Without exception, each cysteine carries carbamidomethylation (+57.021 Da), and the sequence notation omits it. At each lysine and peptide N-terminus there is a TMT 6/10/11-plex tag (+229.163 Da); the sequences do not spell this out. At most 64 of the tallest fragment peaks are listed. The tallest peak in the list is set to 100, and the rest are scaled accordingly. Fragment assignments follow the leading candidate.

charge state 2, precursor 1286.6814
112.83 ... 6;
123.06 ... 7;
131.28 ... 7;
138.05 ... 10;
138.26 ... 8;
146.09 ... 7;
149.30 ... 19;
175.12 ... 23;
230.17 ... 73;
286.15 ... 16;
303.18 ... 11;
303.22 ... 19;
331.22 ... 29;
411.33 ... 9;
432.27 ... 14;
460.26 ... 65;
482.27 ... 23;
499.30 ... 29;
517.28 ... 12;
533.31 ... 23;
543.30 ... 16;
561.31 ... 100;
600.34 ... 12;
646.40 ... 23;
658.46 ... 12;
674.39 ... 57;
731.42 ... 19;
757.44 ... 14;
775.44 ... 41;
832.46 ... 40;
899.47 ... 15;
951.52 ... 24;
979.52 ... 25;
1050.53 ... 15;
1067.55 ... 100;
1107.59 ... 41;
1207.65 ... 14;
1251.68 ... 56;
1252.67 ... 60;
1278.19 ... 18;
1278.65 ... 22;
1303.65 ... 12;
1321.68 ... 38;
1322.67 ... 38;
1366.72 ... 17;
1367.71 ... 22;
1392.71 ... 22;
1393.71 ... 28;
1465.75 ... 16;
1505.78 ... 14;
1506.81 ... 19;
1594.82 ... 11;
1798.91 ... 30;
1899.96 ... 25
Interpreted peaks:
175.12,y1
303.18,y2
499.30,y4
600.34,y5
899.47,y8
1067.55,y10
1251.68,y12
331.22,b1
460.26,b2
561.31,b3
674.39,b4
775.44,b5
832.46,b6
979.52,b7
1107.59,b8
1321.68,b10
1392.71,b11
286.15,y2-NH3
482.27,y4-NH3
1050.53,y10-NH3
543.30,b3-H2O
303.22,a1
432.27,a2
533.31,a3
646.40,a4
230.17,whole tag
1252.67,y12 M+1
1322.67,b10 M+1
1393.71,b11 M+1
Suggested sequence: TETITGFQVDAIPANGQTPVQR
ID confidence: very high
Modifications: only the fixed ones
Molecular formula: C109[13C]4H183N30[15N]O37
Calculated monoisotopic mass: 2571.3496 Da
Mass error: -0.5 ppm
Intensity explained: 74%
Bond coverage: 16 of 21
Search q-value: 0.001
From protein: Fibronectin (Fn1, P11276)
Location: 1928-1949

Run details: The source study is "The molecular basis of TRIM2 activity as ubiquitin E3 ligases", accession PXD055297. Species in the dataset: Homo sapiens and Mus musculus. Sample conditions: method: TMT isobaric labelling, high pH reversed-phase fractionation, nanoLC-MS/MS DDA; fraction: fraction 11. The digesting enzyme was trypsin. Dissociation method: HCD.